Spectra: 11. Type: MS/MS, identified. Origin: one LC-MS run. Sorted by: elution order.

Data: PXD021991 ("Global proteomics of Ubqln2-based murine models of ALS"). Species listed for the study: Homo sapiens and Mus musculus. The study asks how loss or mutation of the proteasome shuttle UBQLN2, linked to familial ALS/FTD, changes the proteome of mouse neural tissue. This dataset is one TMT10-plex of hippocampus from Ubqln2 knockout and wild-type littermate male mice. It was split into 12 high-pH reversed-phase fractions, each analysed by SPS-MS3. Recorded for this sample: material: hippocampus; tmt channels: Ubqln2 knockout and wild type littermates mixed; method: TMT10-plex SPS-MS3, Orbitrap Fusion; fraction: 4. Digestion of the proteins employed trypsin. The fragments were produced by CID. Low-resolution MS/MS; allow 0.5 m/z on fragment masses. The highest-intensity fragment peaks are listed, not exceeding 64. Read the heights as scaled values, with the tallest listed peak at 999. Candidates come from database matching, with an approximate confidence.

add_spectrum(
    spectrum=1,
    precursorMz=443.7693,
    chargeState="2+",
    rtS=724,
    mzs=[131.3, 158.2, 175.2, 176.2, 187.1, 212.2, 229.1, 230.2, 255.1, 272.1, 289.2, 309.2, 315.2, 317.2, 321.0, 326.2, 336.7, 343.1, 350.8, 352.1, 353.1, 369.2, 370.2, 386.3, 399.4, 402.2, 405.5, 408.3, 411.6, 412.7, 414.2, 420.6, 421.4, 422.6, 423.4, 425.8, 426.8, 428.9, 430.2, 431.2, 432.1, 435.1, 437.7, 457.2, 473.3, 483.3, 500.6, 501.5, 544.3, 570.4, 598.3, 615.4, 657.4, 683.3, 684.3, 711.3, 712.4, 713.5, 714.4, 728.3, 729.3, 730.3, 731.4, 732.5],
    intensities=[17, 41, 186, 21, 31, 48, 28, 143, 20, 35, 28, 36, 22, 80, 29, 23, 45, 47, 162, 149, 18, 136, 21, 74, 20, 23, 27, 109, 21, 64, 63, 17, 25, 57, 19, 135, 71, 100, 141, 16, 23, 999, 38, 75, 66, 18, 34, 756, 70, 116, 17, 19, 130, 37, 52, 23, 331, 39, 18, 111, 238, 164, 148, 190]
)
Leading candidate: [+229.1629]-GVSAPAR, 90%
Molecular formula: C35[13C]4H68N11[15N]O11
Bond coverage: 4 of 6
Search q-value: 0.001
Source protein: Serine protease 56 (Prss56, F2YMG0)
Organism: Mus musculus
Annotated peaks: 435.1: precursor-H2O 2+ | 501.5: y5 | 712.4: b6 | 175.2: y1 | 386.3: b2 | 544.3: b4 | 473.3: b3 | 414.2: y4 | 343.1: y3 | 158.2: y1-NH3 | 713.5: b6 iso1 | 326.2: y3-NH3 | 483.3: y5-H2O

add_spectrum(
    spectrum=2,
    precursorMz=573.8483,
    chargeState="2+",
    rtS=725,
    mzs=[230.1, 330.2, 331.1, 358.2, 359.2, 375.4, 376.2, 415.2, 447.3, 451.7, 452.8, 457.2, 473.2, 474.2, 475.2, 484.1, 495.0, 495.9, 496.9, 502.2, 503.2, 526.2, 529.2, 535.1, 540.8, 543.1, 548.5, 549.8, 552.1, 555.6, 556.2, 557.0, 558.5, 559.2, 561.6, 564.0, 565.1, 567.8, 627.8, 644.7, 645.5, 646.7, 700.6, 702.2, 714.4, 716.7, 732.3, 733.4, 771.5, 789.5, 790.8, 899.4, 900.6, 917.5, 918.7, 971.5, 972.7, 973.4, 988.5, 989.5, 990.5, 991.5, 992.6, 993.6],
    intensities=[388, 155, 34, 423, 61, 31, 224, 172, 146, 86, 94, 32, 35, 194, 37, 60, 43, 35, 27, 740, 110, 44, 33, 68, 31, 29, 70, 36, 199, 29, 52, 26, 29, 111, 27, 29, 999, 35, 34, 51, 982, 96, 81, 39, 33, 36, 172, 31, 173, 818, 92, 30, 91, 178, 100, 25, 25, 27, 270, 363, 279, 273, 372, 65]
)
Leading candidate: [+229.1629]-QGSPTAK[+229.1629], 99%
Molecular formula: C44[13C]8H89N11[15N]2O15
Bond coverage: 6 of 6
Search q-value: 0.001
Annotated peaks: 565.1: precursor-H2O 2+ | 645.5: y4 | 789.5: y6 | 502.2: b3 | 358.2: b1 | 376.2: y1 | 474.2: a3 | 771.5: b6 | 732.3: y5 | 415.2: b2 | 330.2: a1 | 447.3: y2 | 503.2: b3 iso1 | 548.5: y3 | 484.1: b3-H2O | 714.4: y5-H2O | 733.4: y5 iso1

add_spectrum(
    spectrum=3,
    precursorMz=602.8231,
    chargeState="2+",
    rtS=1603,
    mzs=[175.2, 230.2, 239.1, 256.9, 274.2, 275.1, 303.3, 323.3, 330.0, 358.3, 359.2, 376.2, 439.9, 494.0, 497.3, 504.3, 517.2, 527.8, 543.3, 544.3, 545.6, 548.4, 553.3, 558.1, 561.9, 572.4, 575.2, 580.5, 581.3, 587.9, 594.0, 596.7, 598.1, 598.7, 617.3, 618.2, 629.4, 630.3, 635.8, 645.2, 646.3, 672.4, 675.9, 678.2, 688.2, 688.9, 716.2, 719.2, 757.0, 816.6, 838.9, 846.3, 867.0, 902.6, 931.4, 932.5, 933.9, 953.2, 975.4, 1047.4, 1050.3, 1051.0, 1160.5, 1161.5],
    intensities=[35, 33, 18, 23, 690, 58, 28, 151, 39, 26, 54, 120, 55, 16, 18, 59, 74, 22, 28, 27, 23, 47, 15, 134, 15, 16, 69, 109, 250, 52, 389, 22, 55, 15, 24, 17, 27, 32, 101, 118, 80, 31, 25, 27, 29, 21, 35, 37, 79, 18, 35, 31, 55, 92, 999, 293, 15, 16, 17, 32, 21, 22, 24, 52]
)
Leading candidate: [+229.1629]-ESELQDVR, 98%
Molecular formula: C47[13C]4H86N13[15N]O19
Bond coverage: 5 of 7
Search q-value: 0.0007
Source protein: GRIP and coiled-coil domain-containing protein 2 (Gcc2, Q8CHG3)
Organism: Mus musculus
Annotated peaks: 931.4: b6 | 274.2: y2 | 594.0: precursor-H2O 2+ | 932.5: b6 iso1 | 517.2: y4 | 575.2: b3 | 359.2: b1 | 175.2: y1 | 630.3: y5 | 846.3: y7

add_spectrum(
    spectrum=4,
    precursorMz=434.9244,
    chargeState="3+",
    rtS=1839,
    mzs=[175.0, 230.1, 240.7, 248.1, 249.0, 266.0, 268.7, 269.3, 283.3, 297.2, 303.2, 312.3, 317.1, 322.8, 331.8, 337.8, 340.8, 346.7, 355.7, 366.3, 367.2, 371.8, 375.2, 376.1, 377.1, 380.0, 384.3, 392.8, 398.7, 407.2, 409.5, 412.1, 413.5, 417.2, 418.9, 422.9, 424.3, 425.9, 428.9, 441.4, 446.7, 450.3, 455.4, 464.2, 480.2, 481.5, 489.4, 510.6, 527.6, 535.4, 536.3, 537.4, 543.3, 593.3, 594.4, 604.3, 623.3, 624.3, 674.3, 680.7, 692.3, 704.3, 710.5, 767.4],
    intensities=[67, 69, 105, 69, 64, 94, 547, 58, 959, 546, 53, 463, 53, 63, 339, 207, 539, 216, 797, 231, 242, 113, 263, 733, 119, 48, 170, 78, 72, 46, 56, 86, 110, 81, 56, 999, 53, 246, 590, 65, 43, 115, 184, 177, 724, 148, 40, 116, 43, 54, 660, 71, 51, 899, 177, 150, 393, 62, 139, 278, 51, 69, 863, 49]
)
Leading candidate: [+229.1629]-HLISSC[+57.0215]K[+229.1629], 99%
Molecular formula: C51[13C]8H101N13[15N]2O15S
Bond coverage: 6 of 6
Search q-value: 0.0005
Annotated peaks: 593.3: b3 | 710.5: y4 | 355.7: y4 2+ | 376.1: y1 | 480.2: b2 | 536.3: y2 | 428.9: precursor-H2O 3+ | 268.7: y2 2+ | 297.2: b3 2+ | 340.8: b4 2+ | 312.3: y3 2+ | 623.3: y3 | 331.8: b4-H2O 2+ | 375.2: b5-H2O 2+ | 367.2: b1 | 346.7: y4-H2O 2+ | 455.4: b6-H2O 2+ | 464.2: b6 2+ | 594.4: b3 iso1 | 384.3: b5 2+ | 377.1: y1 iso1 | 240.7: b2 2+ | 412.1: y5 2+ | 537.4: y2 iso1 | 624.3: y3 iso1 | 692.3: y4-H2O | 767.4: b5

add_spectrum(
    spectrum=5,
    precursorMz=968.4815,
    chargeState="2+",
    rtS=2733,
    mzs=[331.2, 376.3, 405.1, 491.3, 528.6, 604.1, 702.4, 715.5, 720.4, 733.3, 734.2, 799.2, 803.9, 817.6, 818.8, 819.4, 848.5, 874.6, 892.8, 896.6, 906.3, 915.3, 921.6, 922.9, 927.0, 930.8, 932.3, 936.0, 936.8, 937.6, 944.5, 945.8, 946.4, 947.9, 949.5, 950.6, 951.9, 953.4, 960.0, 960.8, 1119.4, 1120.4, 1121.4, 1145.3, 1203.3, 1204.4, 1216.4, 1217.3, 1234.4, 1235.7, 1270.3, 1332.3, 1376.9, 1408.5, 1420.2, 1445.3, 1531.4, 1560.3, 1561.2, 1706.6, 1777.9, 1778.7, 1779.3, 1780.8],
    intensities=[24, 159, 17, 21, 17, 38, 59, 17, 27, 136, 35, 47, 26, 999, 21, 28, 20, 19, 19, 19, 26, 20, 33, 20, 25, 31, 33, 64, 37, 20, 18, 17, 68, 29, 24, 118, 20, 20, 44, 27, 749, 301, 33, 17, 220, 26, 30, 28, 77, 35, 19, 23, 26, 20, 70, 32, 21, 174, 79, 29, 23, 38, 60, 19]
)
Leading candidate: [+229.1629]-TGQGEDPSSDELDK[+229.1629], 99%
Molecular formula: C74[13C]8H132N18[15N]2O33
Bond coverage: 7 of 13
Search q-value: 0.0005
Source protein: E3 UFM1-protein ligase 1 (Ufl1, Q8CCJ3)
Organism: Mus musculus
Annotated peaks: 817.6: b6 | 1119.4: y8 | 1120.4: y8 iso1 | 1203.3: b10 | 1560.3: b13 | 376.3: y1 | 733.3: y4 | 1561.2: b13 iso1 | 1234.4: y9 | 799.2: b6-H2O | 604.1: y3 | 734.2: y4 iso1 | 1445.3: b12 | 1216.4: y9-H2O | 1204.4: b10 iso1 | 331.2: b1 | 1332.3: b11 | 491.3: y2

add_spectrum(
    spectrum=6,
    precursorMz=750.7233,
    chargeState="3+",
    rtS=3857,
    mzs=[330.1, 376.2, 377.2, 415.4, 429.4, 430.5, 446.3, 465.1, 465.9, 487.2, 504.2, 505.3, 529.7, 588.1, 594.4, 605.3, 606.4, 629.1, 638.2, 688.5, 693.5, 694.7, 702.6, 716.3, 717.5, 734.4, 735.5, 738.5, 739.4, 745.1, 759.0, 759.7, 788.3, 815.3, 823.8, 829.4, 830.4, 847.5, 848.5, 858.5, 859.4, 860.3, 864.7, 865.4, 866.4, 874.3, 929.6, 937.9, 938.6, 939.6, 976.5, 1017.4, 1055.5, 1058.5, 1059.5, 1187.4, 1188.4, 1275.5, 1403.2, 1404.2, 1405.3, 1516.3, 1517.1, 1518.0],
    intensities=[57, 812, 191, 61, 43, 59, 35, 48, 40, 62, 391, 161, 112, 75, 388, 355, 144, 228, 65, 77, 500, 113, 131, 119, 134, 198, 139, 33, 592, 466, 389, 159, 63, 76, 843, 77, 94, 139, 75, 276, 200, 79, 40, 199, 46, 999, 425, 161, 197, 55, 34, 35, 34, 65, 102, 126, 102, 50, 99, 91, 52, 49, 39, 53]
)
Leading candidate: [+229.1629]-AESQNVAEESELETQK[+229.1629], 99%
Molecular formula: C88[13C]8H158N22[15N]2O37
Bond coverage: 10 of 15
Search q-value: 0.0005
Source protein: WD repeat-containing protein 44 (Wdr44, Q6NVE8)
Organism: Mus musculus
Annotated peaks: 874.3: b14 2+ | 823.8: b13 2+ | 376.2: y1 | 693.5: b11-H2O 2+ | 745.1: precursor-H2O 3+ | 929.6: b7 | 504.2: y2 | 759.0: b12 2+ | 594.4: b9 2+ | 605.3: y3 | 858.5: b6 | 865.4: b14-H2O 2+ or b14-NH3 2+ | 734.4: y4 | 377.2: y1 iso1 | 505.3: y2 iso1 | 937.9: b15 2+ | 606.4: y3 iso1 | 847.5: y5 | 717.5: y4-NH3 | 702.6: b11 2+ | 1187.4: b9 | 716.3: y4-H2O | 529.7: b8 2+ | 1188.4: b9 iso1 | 830.4: y5-NH3 or a6 | 829.4: y5-H2O | 848.5: y5 iso1 | 1058.5: b8 | 487.2: y2-NH3 | 976.5: y6

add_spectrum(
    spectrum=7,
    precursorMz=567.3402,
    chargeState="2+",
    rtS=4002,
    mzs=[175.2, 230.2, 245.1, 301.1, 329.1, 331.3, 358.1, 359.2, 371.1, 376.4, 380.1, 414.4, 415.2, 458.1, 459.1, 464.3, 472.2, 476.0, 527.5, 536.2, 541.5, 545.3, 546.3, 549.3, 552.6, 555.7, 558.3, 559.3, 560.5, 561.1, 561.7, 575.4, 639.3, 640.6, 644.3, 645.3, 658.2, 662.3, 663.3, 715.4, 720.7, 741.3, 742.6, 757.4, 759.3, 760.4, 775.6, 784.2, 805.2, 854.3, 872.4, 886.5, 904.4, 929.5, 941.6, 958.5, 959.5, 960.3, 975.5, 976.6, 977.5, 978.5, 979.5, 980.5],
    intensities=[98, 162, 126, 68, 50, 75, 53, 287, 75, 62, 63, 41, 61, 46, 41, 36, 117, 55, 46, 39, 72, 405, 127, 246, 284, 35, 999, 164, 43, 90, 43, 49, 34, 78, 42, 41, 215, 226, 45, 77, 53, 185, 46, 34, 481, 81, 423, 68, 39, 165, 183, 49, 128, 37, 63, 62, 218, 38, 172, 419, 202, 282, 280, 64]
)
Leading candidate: [+229.1629]-ELSVTISR, 99%
Molecular formula: C46[13C]4H89N12[15N]O16
Bond coverage: 7 of 7
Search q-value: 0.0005
Source protein: Cytospin-B (Specc1, Q5SXY1)
Organism: Mus musculus
Annotated peaks: 558.3: precursor-H2O 2+ | 759.3: b5 | 775.6: y7 | 359.2: b1 | 662.3: y6 | 959.5: b7 | 658.2: b4 | 741.3: b5-H2O | 872.4: b6 | 245.1: y2-NH3 | 472.2: b2 | 175.2: y1 | 760.4: b5 iso1 | 331.3: a1 | 358.1: y3-NH3 | 575.4: y5 | 663.3: y6 iso1 | 644.3: y6-H2O | 960.3: b7 iso1 | 757.4: y7-H2O

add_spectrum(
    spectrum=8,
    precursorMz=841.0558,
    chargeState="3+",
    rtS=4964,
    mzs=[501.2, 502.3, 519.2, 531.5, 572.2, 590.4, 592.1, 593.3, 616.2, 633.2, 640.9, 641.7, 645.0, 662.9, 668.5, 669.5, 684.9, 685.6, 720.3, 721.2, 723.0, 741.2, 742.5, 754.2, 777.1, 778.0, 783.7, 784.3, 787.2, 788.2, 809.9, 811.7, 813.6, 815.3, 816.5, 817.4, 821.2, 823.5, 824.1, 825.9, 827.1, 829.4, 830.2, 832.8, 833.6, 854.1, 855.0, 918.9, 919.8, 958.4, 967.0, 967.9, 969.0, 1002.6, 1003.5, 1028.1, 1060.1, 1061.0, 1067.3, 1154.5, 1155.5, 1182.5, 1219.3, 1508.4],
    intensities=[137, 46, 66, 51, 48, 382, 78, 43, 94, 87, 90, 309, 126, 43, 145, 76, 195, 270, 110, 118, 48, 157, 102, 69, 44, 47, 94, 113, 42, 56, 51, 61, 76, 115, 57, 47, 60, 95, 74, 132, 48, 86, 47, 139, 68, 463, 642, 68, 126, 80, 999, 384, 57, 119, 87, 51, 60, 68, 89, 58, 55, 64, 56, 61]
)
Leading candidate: [+42.0106]-METDAPQPGLASPDSPHDPC[+57.0215]K[+229.1629], 90%
Molecular formula: C103[13C]4H166N27[15N]O38S2
Bond coverage: 9 of 20
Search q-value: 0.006
Annotated peaks: 854.1: y14 2+ | 590.4: b5 | 641.7: y9 2+ | 684.9: y10 2+ | 668.5: y17 3+ | 501.2: b4-H2O | 645.0: y16 3+ | 815.3: b7 | 720.3: y11 2+ | 783.7: y20 3+ | 616.2: y3-NH3 | 633.2: y3 | 519.2: b4 | 816.5: b7 iso1 | 809.9: b16-H2O 2+ | 572.2: b5-H2O | 502.3: b4-H2O iso1 | 777.1: y12 2+

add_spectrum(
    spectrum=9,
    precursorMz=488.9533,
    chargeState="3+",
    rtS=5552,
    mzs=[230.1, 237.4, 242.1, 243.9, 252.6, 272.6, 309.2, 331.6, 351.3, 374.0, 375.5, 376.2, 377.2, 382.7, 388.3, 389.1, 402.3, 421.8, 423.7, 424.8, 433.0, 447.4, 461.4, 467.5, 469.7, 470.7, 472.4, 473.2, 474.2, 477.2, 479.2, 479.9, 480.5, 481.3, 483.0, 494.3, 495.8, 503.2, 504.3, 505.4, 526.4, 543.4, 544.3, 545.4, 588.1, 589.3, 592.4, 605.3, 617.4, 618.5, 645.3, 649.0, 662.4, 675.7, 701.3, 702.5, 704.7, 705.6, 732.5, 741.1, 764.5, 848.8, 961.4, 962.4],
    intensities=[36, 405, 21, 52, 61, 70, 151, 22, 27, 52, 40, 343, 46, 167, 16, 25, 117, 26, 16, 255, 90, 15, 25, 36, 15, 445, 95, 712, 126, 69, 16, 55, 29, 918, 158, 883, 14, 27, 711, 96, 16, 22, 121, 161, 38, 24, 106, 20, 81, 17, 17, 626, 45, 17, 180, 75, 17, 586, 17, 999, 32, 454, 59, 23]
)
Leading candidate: [+229.1629]-DQDIFIQK[+229.1629], 99%
Molecular formula: C61[13C]8H111N13[15N]2O19
Bond coverage: 6 of 7
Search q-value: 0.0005
Source protein: Biliverdin reductase A (Blvra, Q9CY64)
Organism: Mus musculus
Annotated peaks: 481.3: b6 2+ | 473.2: b2 | 504.3: y2 | 376.2: y1 | 424.8: b5 2+ | 701.3: b4 | 382.7: y4 2+ | 545.4: b7 2+ | 483.0: precursor-H2O 3+ | 309.2: y3 2+ | 474.2: b2 iso1 | 505.4: y2 iso1 | 472.4: b6-H2O 2+ | 617.4: y3 | 702.5: b4 iso1 | 252.6: y2 2+ | 961.4: b6 | 377.2: y1 iso1 | 588.1: b3 | 764.5: y4 | 351.3: b4 2+ | 962.4: b6 iso1 | 618.5: y3 iso1

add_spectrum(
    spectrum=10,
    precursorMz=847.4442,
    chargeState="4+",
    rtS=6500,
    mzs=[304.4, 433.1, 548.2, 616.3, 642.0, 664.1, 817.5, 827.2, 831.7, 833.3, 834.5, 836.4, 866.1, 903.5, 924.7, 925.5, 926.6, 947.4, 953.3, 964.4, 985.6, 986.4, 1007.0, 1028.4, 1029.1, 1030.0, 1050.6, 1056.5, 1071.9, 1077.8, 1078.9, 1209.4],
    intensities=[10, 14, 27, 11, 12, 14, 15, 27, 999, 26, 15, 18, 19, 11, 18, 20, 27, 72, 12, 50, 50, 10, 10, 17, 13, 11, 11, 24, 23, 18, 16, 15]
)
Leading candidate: [+229.1629]-AVSEVVRPASTPPIM[+15.9949]ASAIK[+229.1629]DEDDEER, 90%
Molecular formula: C138[13C]8H242N36[15N]2O51S
Bond coverage: 4 of 26
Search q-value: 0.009
Source protein: SRC kinase signaling inhibitor 1 (Srcin1, Q9QWI6)
Organism: Mus musculus
Annotated peaks: 947.4: b23 3+ | 985.6: b24 3+ | 926.6: b16 2+ | 548.2: y4 | 1071.9: b26 3+

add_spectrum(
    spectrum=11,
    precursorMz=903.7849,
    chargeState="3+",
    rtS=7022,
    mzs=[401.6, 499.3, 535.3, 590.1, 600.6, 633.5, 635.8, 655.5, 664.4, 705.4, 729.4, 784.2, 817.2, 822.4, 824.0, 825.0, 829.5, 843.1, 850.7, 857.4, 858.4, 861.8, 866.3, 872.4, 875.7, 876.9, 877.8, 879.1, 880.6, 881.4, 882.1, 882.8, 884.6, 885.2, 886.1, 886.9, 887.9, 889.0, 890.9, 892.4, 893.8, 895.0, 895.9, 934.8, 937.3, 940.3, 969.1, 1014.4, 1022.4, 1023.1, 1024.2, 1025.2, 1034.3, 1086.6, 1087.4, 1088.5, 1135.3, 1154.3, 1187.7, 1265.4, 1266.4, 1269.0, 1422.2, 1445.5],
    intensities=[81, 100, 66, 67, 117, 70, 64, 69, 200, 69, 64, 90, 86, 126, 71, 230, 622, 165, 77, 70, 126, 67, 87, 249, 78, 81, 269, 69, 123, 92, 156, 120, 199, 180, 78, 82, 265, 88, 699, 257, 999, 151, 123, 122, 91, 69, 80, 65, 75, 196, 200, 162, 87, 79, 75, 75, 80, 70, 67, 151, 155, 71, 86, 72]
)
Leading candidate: [+229.1629]-SGILEQTGATTGVLQSDTMDHYR, 90%
Molecular formula: C111[13C]4H186N31[15N]O41S
Bond coverage: 9 of 22
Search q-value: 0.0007
Source protein: Acidic fibroblast growth factor intracellular-binding protein (Fibp, Q9JI19)
Organism: Mus musculus
Annotated peaks: 829.5: a6 | 877.8: b16-H2O 2+ | 664.4: b12-H2O 2+ | 1024.2: y8 | 1025.2: y8 iso1 | 1265.4: y10 | 822.4: y6 | 937.3: y7 | 886.9: b16 2+ | 1135.3: y9-NH3 | 1086.6: b9 | 857.4: b6 | 940.3: b7-H2O | 1187.7: b10 | 590.1: y4 | 635.8: b11-H2O 2+ | 729.4: b5